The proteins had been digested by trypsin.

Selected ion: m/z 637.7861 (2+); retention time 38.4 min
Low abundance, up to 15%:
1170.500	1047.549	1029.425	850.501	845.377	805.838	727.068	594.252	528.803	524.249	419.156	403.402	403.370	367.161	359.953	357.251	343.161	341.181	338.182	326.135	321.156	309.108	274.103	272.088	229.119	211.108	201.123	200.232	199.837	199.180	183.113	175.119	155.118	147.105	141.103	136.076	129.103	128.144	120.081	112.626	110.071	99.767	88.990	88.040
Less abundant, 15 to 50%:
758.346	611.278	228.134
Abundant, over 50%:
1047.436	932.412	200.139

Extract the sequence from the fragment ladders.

Since the precursor at m/z 637.7861 has charge 2+, its neutral mass is 1273.558 Da.

y ions: C-terminus first, starting mass water plus a proton (19.018):
y1 175.119: +156.101 = R
y2 338.182: +163.063 = Y
y 524.249: +186.067 = a gap that could be W, or A + D, or E + G
y 611.278: +87.029 = S
y 758.346: +147.068 = F
y 845.377: +87.031 = S
y 932.412: +87.035 = S
y 1047.436: +115.024 = D
From: last y ion; to: whole peptide (MH+); difference: 227.13 = a gap that could be A + R, or L/I + N, or Q + V

The b ions, taken from the N-terminus, build up from a proton (1.007):
b2 228.134: +227.127 = a gap that could be A + R, or L/I + N, or Q + V
b3 343.161: +115.027 = D

Sequence with mass gaps: [227.127 Da]DSSFS[186.067 Da]YR.

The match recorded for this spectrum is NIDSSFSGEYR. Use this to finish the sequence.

227.127 Da is NI, whose residues add up to 227.127.
186.067 Da is GE, whose residues add up to 186.064.
Total: 1273.557 Da calculated, 1273.558 Da from the precursor.

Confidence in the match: confident, 99%
Fragment assignments: 175.119 is y1; 338.182 is y2; 524.249 is y4; 611.278 is y5; 758.346 is y6; 845.377 is y7; 932.412 is y8; 1047.436 is y9; 228.134 is b2; 343.161 is b3; 321.156 is y2-NH3; 594.252 is y5-NH3; 1029.425 is y9-H2O; 211.108 is b2-NH3; 326.135 is b3-NH3; 200.139 is a2; 201.123 is internal ID-CO; 229.119 is internal ID; 274.103 is internal SGE; 88.040 is imm. D; 120.081 is imm. F; 136.076 is imm. Y